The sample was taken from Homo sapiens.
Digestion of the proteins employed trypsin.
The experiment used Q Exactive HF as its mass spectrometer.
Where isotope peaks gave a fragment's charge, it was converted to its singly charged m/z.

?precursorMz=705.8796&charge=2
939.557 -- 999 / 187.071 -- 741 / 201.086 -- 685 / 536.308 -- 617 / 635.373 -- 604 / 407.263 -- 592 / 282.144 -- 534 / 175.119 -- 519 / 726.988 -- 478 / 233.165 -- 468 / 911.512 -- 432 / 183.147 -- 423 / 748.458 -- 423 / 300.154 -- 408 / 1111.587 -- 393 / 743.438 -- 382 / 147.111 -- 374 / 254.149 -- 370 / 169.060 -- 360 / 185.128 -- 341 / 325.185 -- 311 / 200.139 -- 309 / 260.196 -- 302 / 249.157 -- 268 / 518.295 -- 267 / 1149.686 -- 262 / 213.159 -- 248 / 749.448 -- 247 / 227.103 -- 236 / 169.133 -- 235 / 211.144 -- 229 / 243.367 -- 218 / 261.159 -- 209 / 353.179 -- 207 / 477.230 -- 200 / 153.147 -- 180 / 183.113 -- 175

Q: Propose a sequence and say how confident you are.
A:
1. EGLAEYIVEFLK (very high)

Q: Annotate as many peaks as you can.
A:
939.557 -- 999 unassigned / 187.071 -- 741 b2 / 201.086 -- 685 internal-AE / 536.308 -- 617 y4 / 635.373 -- 604 y5 / 407.263 -- 592 y3 / 282.144 -- 534 b3-H2O / 175.119 -- 519 unassigned / 726.988 -- 478 unassigned / 233.165 -- 468 internal-FL-CO / 911.512 -- 432 y7 / 183.147 -- 423 unassigned / 748.458 -- 423 y6 / 300.154 -- 408 b3 / 1111.587 -- 393 y9 / 743.438 -- 382 unassigned / 147.111 -- 374 y1 / 254.149 -- 370 unassigned / 169.060 -- 360 b2-H2O / 185.128 -- 341 internal-LA / 325.185 -- 311 unassigned / 200.139 -- 309 unassigned / 260.196 -- 302 y2 / 249.157 -- 268 unassigned / 518.295 -- 267 y4-H2O / 1149.686 -- 262 unassigned / 213.159 -- 248 internal-IV / 749.448 -- 247 unassigned / 227.103 -- 236 unassigned / 169.133 -- 235 unassigned / 211.144 -- 229 unassigned / 243.367 -- 218 unassigned / 261.159 -- 209 internal-FL / 353.179 -- 207 b4-H2O / 477.230 -- 200 internal-LAEY / 153.147 -- 180 unassigned / 183.113 -- 175 unassigned

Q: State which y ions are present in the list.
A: y1, y2, y3, y4, y5, y6, y7 and y9.

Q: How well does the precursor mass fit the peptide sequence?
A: The error is +0.3 ppm, given a calculated m/z of 705.8794.

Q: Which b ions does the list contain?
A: b2 and b3.

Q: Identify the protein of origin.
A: DNA mismatch repair protein Mlh1 (MLH1, P40692), residues 605 to 616.